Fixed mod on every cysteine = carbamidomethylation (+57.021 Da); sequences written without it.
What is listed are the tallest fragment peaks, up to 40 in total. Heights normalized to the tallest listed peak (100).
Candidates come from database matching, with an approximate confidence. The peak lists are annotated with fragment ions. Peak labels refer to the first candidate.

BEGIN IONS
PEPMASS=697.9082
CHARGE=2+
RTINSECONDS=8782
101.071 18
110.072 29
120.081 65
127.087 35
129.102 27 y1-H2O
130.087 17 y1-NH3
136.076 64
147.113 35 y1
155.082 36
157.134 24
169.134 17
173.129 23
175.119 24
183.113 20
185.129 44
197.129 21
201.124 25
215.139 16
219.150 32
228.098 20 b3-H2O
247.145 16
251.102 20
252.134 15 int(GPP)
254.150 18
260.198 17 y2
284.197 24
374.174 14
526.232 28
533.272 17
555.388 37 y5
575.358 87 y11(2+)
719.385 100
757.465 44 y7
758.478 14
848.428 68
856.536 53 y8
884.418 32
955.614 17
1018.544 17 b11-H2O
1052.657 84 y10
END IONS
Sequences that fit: {"STGPPVVAMPVVIK": "99%"}
Modifications: none; Formula: C64H111N15O17S; Monoisotopic mass: 1393.8003 Da; Mass error: +1.1 ppm; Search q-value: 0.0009; Measured neutral mass: 1393.802 Da

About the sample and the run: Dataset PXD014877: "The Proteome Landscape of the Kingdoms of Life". Sample conditions: organism: Gallus gallus; fraction: high-pH fraction 7. The peptides come from proteins digested with trypsin. Acquisition details: instrument Q Exactive, fragmentation HCD.